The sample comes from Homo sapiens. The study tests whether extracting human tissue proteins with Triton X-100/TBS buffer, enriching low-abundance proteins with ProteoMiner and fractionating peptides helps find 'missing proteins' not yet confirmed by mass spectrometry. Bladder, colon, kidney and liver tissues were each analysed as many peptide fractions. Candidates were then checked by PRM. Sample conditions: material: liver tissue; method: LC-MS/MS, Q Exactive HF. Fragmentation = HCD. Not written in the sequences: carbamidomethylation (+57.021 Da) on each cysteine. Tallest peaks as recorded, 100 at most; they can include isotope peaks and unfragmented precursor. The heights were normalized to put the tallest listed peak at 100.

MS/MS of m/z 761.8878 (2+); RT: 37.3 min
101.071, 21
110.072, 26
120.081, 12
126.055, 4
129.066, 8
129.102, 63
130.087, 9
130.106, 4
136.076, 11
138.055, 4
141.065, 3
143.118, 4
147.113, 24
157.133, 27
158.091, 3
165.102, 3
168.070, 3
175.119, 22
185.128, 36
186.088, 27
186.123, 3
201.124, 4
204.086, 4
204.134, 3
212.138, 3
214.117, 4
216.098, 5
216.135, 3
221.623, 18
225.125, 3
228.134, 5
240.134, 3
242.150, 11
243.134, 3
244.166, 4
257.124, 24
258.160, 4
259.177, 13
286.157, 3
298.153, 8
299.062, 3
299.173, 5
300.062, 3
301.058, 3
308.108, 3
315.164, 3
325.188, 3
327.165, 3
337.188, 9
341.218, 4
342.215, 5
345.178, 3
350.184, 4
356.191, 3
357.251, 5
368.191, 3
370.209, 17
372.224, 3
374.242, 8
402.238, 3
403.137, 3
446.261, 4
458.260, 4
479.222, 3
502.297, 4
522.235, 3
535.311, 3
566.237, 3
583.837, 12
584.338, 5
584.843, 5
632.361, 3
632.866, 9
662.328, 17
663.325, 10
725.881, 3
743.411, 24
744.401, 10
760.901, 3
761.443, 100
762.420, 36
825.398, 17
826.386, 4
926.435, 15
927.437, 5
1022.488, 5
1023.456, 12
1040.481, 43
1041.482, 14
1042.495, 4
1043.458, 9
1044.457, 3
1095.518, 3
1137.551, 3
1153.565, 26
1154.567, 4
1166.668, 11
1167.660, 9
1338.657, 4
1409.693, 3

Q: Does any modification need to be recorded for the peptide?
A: Modifications to report: none.

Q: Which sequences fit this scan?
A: IAGQINTYCQNIK, probability 0.99

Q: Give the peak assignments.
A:
101.07: Q immonium
129.10: y1-H2O
130.09: y1-NH3
130.11: y1-H2O isotope
136.08: Y immonium
147.11: y1
157.13: a2
185.13: b2
242.15: b3
257.12: internal AGQ
299.17: internal GQI
342.22: a4
356.19: internal QIN
370.21: b4
374.24: y3
403.14: internal CQN
502.30: y4
662.33: y5
825.40: y6
926.44: y7
927.44: y7 isotope
1023.46: y8-NH3
1040.48: y8
1041.48: y8 isotope
1153.57: y9
1154.57: y9 isotope
1338.66: y11
1409.69: y12

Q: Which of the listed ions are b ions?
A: b2, b3 and b4.

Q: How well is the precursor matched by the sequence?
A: Against the calculated m/z of 761.8878, the error is +0.1 ppm.

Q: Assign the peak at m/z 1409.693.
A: m/z 1409.693 = y12; the last 12 residues (AGQINTYCQNIK), charge 1+.

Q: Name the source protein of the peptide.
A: Eukaryotic translation initiation factor 3 subunit H (EIF3H, O15372), residues 319 to 331.